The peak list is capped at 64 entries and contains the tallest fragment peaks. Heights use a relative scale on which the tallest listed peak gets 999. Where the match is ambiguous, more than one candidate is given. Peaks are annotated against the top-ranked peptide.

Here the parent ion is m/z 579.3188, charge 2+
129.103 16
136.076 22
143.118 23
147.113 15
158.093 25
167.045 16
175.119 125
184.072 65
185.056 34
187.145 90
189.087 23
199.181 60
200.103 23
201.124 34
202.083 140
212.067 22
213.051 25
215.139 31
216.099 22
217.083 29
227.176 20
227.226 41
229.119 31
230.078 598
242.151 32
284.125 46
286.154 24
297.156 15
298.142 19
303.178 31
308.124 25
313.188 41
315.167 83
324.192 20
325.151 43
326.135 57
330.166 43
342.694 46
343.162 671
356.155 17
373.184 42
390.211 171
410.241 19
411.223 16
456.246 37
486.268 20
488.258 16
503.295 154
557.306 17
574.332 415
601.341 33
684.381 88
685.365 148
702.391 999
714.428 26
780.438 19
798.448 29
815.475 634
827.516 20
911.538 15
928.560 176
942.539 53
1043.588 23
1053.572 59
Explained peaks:
- y6, 702.391
- b3, 343.162
- y7, 815.475
- b2, 230.078
- y5, 574.332
- y8, 928.560
- y3, 390.211
- y4, 503.295
- y6-17, 685.365
- a2, 202.083
- y1, 175.119
- y6-18, 684.381
- a3, 315.167
- int LI-28, 199.181
- b3-17, 326.135
- y6-18(2+), 342.694
- b3-18, 325.151
- y3-17, 373.184
- int IQA, 313.188
- b4, 456.246
- int LS, 201.124
- int IQ, 242.151
- y2, 303.178
- int DL, 229.119
- y7-17, 798.448
- b2-17, 213.051
- y1-17, 158.093
- y2-17, 286.154
- y9, 1043.588
- int QA, 200.103
- b2-18, 212.067
- int SQ, 216.099
- y4-17, 486.268
- int LI, 227.176
- y5-17, 557.306
- y8-17, 911.538
Putative IDs:
1. NDLIQALSQR 99%
Modifications: none; Error: +2.6 ppm; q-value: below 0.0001; From protein: F-actin-capping protein subunit beta (capzb, Q7SXP1); Location: 260-269; Organism: Danio rerio; Neutral mass: 1156.623 Da

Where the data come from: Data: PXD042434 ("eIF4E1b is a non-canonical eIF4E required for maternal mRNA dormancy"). Biological source: Danio rerio. Enzyme: trypsin. These are HCD spectra.